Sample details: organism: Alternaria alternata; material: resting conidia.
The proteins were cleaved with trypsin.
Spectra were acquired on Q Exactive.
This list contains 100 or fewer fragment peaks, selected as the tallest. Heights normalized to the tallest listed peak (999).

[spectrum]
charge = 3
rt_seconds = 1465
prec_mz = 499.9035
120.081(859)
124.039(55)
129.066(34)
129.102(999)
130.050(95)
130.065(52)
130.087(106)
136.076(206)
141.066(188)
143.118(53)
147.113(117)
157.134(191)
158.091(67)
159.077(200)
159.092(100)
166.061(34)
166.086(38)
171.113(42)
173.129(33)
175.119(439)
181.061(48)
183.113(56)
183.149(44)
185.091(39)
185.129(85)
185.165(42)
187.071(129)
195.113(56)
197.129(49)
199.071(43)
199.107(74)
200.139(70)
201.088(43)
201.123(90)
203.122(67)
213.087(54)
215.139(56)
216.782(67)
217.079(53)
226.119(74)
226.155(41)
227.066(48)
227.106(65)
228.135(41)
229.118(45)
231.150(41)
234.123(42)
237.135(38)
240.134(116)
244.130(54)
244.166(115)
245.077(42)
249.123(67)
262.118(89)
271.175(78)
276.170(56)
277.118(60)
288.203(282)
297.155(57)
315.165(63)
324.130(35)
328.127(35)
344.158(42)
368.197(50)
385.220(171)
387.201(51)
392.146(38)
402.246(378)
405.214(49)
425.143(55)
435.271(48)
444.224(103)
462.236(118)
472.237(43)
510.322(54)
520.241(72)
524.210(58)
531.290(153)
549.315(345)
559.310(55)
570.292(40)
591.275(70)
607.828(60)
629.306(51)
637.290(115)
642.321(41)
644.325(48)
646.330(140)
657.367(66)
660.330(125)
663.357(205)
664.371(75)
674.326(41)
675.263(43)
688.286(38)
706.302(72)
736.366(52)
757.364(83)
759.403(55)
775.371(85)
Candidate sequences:
1. GEKFEDENFNLR	99%
Modified residues: none
Precursor error: -0.6 ppm
Intensity explained: 41%
Bond coverage: 10 of 11
From protein: Peptidyl-prolyl cis-trans isomerase (AA0117_g1299, A0A177DYN7)
Measured neutral mass: 1496.689 Da
Peptide ends: one end was not made by the enzyme
Stretches of unproven order: G1-E2
Assigned peaks:
120.081,imm. F
158.091,y1-NH3
159.077,a2
175.119,y1
187.071,b2
271.175,y2-NH3
288.203,y2
297.155,b3-H2O
315.165,b3
385.220,y3-NH3
387.201,EKF-H2O internal
392.146,FED internal
402.246,y3
405.214,EKF internal
444.224,b4-H2O
462.236,b4
520.241,KFED internal
549.315,y4
591.275,b5
646.330,y5-NH3
663.357,y5
706.302,b6
775.371,y6-NH3